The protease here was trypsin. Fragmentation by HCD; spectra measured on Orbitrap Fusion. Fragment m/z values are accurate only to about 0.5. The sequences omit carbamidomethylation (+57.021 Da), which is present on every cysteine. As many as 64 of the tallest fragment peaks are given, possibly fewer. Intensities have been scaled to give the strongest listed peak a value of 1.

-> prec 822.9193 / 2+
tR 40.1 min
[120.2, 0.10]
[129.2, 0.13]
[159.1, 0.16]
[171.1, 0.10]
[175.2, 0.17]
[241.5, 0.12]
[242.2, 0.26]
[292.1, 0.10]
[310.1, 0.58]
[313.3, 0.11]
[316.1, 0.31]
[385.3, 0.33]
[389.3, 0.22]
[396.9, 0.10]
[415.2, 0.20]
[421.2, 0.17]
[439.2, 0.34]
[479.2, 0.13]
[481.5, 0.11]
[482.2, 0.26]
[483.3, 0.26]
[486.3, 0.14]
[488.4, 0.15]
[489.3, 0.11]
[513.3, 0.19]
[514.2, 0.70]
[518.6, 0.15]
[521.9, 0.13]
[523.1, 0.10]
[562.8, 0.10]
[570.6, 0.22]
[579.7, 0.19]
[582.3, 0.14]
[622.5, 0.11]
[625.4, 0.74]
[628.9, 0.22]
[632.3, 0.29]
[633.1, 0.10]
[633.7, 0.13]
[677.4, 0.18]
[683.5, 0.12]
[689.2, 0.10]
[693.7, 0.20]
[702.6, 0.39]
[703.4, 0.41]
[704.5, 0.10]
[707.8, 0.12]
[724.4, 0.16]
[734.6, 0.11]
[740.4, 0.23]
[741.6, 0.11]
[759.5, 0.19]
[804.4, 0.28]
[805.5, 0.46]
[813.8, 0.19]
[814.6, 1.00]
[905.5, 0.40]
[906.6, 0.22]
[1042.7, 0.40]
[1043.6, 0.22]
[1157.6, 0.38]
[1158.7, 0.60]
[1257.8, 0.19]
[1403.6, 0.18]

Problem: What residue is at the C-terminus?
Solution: Arginine, R.

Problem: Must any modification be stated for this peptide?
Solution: No, there is none to report.

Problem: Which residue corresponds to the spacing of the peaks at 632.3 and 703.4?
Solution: The gap amounts to 71.1; the matching residue is alanine (A) at residue mass 71.0.

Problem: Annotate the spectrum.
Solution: 703.4 = y7, 1042.7 = y10, 905.5 = y9, 702.6 = y13^2, 1157.6 = y11, 632.3 = y6, 804.4 = y8, 242.2 = b3, 740.4 = b7, 906.6 = y9+i, 1043.6 = y10+i, 389.3 = b4, 628.9 = y12^2, 813.8 = precursor-H2O^2, 1403.6 = y13, 175.2 = y1, 421.2 = b8^2, 488.4 = b5, 521.9 = y10^2, 129.2 = b2, 120.2 = imm F, 704.5 = y7+i

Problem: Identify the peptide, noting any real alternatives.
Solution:
#1 GAIFVDHTTASAEVAR: almost certain, 99%

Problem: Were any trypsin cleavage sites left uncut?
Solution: Zero missed sites.

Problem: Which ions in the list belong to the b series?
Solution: b2, b3, b4, b5, b7 and b8.